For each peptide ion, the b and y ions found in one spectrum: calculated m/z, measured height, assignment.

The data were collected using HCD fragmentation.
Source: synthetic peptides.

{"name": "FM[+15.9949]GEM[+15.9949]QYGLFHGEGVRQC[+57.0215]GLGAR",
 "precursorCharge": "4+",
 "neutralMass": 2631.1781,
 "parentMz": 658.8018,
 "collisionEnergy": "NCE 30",
 "peakList": [[175.119, 6.8, "y1"], [295.111, 27.6, "b2"], [352.133, 6.0, "b3"], [466.234, 17.5, "y13+++"], [515.256, 14.8, "y14+++"], [537.285, 16.9, "y10++"], [571.958, 18.1, "y16+++"], [626.313, 23.0, "y17+++"], [630.317, 77.8, "y12++"], [633.314, 4.7, "y6"], [668.999, 7.8, "y18+++"], [698.847, 51.6, "y13++"], [718.011, 35.9, "y19+++"], [761.025, 10.5, "y20+++"], [761.372, 16.7, "y7"], [772.381, 34.6, "y14++"], [780.032, 100.0, "y21+++"], [828.923, 10.2, "y15++"], [829.044, 8.8, "y22+++"], [857.434, 67.9, "y16++"], [938.965, 33.9, "y17++"], [1002.995, 15.2, "y18++"]]}

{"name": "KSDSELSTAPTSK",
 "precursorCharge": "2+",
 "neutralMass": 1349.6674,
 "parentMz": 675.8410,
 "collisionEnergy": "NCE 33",
 "peakList": [[147.113, 15.9, "y1"], [216.134, 18.9, "b2"], [234.145, 36.1, "y2"], [331.161, 15.1, "b3"], [335.193, 11.6, "y3"], [418.193, 5.5, "b4"], [432.245, 100.0, "y4"], [503.282, 24.6, "y5"], [547.236, 7.8, "b5"], [604.330, 11.9, "y6"], [660.320, 12.9, "b6"], [691.362, 35.1, "y7"], [747.352, 5.6, "b7"], [804.446, 22.2, "y8"], [848.400, 5.4, "b8"], [919.437, 38.4, "b9"], [933.489, 8.9, "y9"], [1020.521, 17.1, "y10"], [1117.537, 10.5, "b11"], [1135.548, 22.8, "y11"], [1204.569, 9.8, "b12"], [1222.580, 39.6, "y12"]]}

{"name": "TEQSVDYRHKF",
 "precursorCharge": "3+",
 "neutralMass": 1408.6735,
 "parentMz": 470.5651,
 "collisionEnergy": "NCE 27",
 "peakList": [[166.086, 12.1, "y1"], [231.098, 45.7, "b2"], [294.181, 10.5, "y2"], [359.156, 4.4, "b3"], [375.706, 56.0, "y5++"], [433.219, 7.3, "y6++"], [446.188, 1.5, "b4"], [482.754, 6.8, "y7++"], [526.270, 49.7, "y8++"], [587.341, 3.0, "y4"], [590.299, 100.0, "y9++"], [622.805, 4.1, "b10++"], [654.820, 37.4, "y10++"], [660.284, 2.7, "b6"], [750.405, 9.9, "y5"], [865.432, 10.5, "y6"], [964.500, 6.1, "y7"], [1051.532, 4.9, "y8"]]}